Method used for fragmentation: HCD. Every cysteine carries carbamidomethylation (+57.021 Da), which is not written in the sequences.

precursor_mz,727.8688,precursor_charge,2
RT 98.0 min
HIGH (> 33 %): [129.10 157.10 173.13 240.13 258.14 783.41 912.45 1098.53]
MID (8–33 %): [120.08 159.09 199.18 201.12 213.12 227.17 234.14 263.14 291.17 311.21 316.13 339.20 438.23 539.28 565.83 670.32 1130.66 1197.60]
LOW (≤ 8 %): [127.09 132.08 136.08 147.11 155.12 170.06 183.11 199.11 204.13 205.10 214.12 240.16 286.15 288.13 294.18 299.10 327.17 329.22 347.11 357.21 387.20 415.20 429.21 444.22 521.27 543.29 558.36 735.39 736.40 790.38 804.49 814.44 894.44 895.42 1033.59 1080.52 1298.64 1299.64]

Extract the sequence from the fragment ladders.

The uncharged mass of the precursor at m/z 727.8688 (2+) is 1453.723 Da.

y ladder, read from the C-terminal end, beginning with water plus a proton (19.018):
y1 147.11: +128.09 = K
y2 234.14: +87.03 = S
y3 291.17: +57.03 = G
y4 438.23: +147.06 = F
y5 539.28: +101.05 = T
y6 670.32: +131.04 = M
y7 783.41: +113.09 = L/I
y8 912.45: +129.04 = E
y9 1098.53: +186.08 = W
y10 1197.60: +99.07 = V
y11 1298.64: +101.04 = T
The gap from the last y ion to the whole peptide (MH+) is 156.09, which corresponds to a gap (could be R, or G + V, in either order)

Starting from a proton (1.007), the b series reads from the N-terminus:
b? 157.10: +156.09 = a gap (could be R, or G + V, in either order)
b? 258.14: +101.04 = T
b? 357.21: +99.07 = V
b? 543.29: +186.08 = W

Together the steps give [156.09]TVWELMTFGSK, with each open stretch written as its mass. Mass does not tell L from I, so L stands for either.

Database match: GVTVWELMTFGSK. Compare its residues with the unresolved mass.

156.09: GV, 156.090 by calculation
Calculated mass 1453.728 Da; observed 1453.723 Da.

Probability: 99%
Identified fragments:
  120.08 imm. F
  129.10 a2
  147.11 y1
  157.10 b2
  159.09 imm. W
  173.13 int(VT-CO)
  183.11 int(VT-H2O)
  201.12 int(VT)
  205.10 int(FG)
  234.14 y2
  240.13 b3-H2O
  258.14 b3
  286.15 int(VW)
  288.13 int(WE-CO)
  291.17 y3
  316.13 int(WE)
  329.22 a4
  339.20 b4-H2O
  357.21 b4
  387.20 int(TVW)
  415.20 int(VWE)
  429.21 int(WEL)
  438.23 y4
  521.27 y5-H2O
  539.28 y5
  543.29 b5
  670.32 y6
  783.41 y7
  894.44 y8-H2O
  895.42 y8-NH3
  912.45 y8
  1080.52 y9-H2O
  1098.53 y9
  1197.60 y10
  1298.64 y11
  1299.64 y11 isotope